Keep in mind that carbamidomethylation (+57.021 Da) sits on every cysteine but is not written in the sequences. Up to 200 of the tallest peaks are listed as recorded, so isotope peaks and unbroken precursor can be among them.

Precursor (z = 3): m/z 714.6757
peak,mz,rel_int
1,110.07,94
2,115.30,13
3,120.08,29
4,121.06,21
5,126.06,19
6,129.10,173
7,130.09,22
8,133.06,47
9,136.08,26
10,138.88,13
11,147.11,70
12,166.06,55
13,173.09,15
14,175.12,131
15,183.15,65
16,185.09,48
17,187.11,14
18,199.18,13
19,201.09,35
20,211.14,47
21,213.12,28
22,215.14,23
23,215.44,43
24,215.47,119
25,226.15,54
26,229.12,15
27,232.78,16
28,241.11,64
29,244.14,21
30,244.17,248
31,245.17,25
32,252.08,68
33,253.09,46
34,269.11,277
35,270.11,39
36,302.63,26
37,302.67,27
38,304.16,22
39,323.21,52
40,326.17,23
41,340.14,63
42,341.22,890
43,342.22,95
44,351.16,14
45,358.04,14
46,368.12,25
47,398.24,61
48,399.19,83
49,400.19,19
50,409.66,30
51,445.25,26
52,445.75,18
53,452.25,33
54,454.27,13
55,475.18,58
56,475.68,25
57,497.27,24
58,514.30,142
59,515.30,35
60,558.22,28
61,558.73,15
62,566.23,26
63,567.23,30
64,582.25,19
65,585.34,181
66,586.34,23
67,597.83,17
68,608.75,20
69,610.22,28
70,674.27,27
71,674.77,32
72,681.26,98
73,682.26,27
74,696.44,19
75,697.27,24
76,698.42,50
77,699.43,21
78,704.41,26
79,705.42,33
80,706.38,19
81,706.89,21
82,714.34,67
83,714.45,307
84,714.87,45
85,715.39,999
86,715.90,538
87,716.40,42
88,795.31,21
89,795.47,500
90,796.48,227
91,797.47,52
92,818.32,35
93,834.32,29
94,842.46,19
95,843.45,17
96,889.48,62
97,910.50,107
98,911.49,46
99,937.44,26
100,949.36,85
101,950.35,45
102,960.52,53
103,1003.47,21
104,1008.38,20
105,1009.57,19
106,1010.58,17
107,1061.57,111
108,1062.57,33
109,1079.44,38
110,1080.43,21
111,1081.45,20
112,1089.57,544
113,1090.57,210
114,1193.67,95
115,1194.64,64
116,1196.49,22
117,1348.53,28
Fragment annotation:
795.47: y7
269.11: b2
796.48: y7 13C
585.34: y5
514.30: y4
175.12: y1
910.50: y8
1193.67: y11
110.07: H immonium
949.36: b8
399.19: internal-DPSV
241.11: a2
340.14: b3
398.24: y7²⁺
475.18: b8²⁺
698.42: y6
270.11: b2 13C
515.30: y4 13C
674.77: b12²⁺ 13C
567.23: b10²⁺
834.32: b7
558.22: b10-H2O²⁺
674.27: b12²⁺
475.68: b8²⁺ 13C
368.12: internal-DHD
497.27: y4-NH3
697.27: b6
586.34: y5 13C
326.17: internal-DPI
304.16: y2
400.19: internal-DPSV 13C
1009.57: y9
582.25: b5
1010.58: y9 13C
558.73: b10-H2O²⁺ 13C
Top candidate: MHANQDHDPSVDPIAPLER
Confidence: 99%
Modifications: none | Elemental formula: C90H140N28O31S | Explained intensity: 29% | Protein: Beta-amylase (BRADI_1g25440v3, I1GTP8) | Organism: Brachypodium distachyon | Order not shown by the fragments: M1-H2, N4-Q5, P9-S10, P16-L17

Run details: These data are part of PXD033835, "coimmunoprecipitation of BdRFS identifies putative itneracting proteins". The sample derives from Brachypodium distachyon. Sample conditions: material: leaf; health: healthy; extract: co-immunoprecipitation eluate, in-gel trypsin digest. enzyme=trypsin. Mass spectrometer: Q Exactive HF. Fragmentation method: HCD.